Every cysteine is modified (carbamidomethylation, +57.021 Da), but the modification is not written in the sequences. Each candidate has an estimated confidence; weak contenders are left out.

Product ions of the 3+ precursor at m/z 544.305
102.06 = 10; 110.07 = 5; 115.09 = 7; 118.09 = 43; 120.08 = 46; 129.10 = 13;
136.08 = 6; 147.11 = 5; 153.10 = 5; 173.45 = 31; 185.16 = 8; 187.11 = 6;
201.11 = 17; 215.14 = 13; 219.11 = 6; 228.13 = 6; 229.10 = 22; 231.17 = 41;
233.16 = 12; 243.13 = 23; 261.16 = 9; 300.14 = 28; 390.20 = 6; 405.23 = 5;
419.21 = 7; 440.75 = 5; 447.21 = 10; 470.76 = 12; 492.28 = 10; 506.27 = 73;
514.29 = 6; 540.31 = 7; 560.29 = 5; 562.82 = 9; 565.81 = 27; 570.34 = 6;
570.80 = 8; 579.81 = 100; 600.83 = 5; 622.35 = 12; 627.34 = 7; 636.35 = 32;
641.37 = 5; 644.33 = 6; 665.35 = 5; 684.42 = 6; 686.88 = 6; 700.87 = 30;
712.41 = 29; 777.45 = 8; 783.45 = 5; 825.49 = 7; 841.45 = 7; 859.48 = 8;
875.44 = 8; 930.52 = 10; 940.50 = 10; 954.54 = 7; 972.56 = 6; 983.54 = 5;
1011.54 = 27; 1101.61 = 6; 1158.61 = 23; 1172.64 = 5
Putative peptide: IRKGDAAPMAFLELV [confident]
Modifications: none; Matched intensity: 70%; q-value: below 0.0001; Protein: 50S ribosomal protein L17 (SMUL_2677, A0AA86AQN1); Protein positions: 79-93; Species: Sulfurospirillum multivorans; Measured neutral mass: 1629.893 Da; Stretches of unproven order: I1-D5
Fragment ions: y1 at 118.09; y2 at 231.17; b5 at 570.34; b6 at 641.37; b7 at 712.41; b8²⁺ at 405.23; b9 at 940.50; b9²⁺ at 470.76; b10 at 1011.54; b10²⁺ at 506.27; b11 at 1158.61; b11²⁺ at 579.81; b12²⁺ at 636.35; b13²⁺ at 700.87; b11-H2O²⁺ at 570.80; a7 at 684.42; a10 at 983.54; internal-PM-CO at 201.11; internal-LE-CO at 215.14; internal-AF at 219.11; internal-PM at 229.10; internal-FL-CO at 233.16; internal-LE at 243.13; internal-FL at 261.16; internal-APM at 300.14; internal-FLE at 390.20; internal-PMAF at 447.21; internal-PMAFL at 560.29; imm(E) at 102.06; imm(F) at 120.08

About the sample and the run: The study covers Sulfurospirillum multivorans and Sulfurospirillum cavolei NBRC 109482. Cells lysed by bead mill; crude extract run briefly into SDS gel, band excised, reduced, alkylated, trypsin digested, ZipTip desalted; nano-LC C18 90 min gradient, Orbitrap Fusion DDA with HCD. The proteins underwent trypsin digestion. The mass spectrometer used was Orbitrap Fusion, with HCD as the fragmentation method.